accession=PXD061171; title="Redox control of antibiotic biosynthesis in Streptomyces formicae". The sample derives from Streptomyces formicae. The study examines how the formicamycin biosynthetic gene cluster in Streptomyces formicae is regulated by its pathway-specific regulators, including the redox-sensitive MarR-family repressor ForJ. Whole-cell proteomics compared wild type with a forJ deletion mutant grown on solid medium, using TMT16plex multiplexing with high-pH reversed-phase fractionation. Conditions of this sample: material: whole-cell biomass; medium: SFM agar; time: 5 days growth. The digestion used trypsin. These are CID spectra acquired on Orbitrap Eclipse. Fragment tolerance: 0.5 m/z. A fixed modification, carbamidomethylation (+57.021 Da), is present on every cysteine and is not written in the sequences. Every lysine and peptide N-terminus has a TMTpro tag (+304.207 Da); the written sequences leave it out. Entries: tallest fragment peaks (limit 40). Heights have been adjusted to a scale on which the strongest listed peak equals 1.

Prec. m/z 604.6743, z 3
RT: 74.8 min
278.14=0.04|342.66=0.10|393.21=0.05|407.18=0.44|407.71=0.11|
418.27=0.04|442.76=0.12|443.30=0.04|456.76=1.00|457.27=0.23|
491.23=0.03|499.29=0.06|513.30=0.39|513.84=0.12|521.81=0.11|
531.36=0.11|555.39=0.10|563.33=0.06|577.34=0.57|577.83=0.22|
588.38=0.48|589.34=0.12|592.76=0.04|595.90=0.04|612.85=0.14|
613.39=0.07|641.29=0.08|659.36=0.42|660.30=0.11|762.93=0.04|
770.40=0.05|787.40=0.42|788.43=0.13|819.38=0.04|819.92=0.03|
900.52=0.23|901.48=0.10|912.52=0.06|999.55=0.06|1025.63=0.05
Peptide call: LHEEVLQAGGWIR
Match confidence: secure
PTMs: only the fixed ones; Precursor mass error: -0.2 ppm; Bond coverage: 11 of 12
Matched peaks: 456.76 b5^2 | 577.34 b7^2 | 588.38 y5 | 407.18 b4^2 | 787.40 y7 | 659.36 y6 | 513.30 b6^2 or y4-18 | 900.52 y8 | 612.85 b8^2 | 788.43 y7 13C | 589.34 y5 13C | 531.36 y4 | 660.30 y6 13C | 901.48 y8 13C | 342.66 b3^2 | 555.39 b2 | 641.29 b9^2 | 912.52 b5 | 999.55 y9 | 1025.63 b6 | 770.40 y7-17 | 278.14 b2^2 | 819.38 b12^2 | 762.93 b11^2 | 418.27 b1